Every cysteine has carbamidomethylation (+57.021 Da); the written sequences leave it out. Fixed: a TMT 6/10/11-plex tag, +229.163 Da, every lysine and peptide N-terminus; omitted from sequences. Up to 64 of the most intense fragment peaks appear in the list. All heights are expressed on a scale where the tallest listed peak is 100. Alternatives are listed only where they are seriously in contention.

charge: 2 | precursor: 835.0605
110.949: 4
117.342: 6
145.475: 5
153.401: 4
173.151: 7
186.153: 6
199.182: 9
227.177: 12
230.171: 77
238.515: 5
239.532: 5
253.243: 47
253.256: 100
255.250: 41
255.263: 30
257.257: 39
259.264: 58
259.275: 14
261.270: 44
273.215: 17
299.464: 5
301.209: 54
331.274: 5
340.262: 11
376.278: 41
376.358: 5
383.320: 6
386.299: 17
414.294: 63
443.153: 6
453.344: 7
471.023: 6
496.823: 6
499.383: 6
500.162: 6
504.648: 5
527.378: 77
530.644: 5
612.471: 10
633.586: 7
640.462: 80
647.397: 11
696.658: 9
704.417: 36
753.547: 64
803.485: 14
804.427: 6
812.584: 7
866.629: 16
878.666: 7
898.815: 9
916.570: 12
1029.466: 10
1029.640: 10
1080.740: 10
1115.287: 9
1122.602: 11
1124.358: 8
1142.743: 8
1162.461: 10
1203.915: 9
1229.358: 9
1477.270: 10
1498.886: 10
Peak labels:
- 640.462: b4
- 230.171: whole tag
- 527.378: b3
- 753.547: b5
- 414.294: b2
- 301.209: b1
- 376.278: y1
- 704.417: y5
- 273.215: a1
- 386.299: a2
- 866.629: b6
- 803.485: y6
- 227.177: int. LL
- 916.570: y7
- 340.262: int. LLL
- 647.397: y4
- 612.471: a4
- 199.182: int. LL-28
- 1142.743: y9
- 453.344: int. LLLL
- 499.383: a3
Call: ALLLLLVGGVDK
Confidence: 99%
Mods: only the fixed ones | Calculated mass: 1668.0955 Da | Explained intensity: 51% | Backbone bonds with an ion: 9 of 11 | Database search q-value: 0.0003 | Species: Mytilus galloprovincialis | Measured neutral mass: 1668.106 Da

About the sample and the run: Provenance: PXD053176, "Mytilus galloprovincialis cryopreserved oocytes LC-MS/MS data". The sample was taken from Mytilus galloprovincialis. The study tests how two cryoprotectants, dimethyl sulfoxide and ethylene glycol, affect Mediterranean mussel oocytes, either alone with flash freezing or followed by monitored slow freezing, against seawater controls. Oocytes from four females were split into five treatments. The 20 samples were TMT-labelled and pooled, so each run holds a mix of conditions. Sample details: material: oocytes; multiplexed conditions: seawater control, DMSO 1.5 M, ethylene glycol 1.5 M, each cryoprotectant with flash freezing or monitored slow freezing; fraction: 8. Proteins were subjected to digestion with trypsin. Source instrument: LTQ Orbitrap Elite.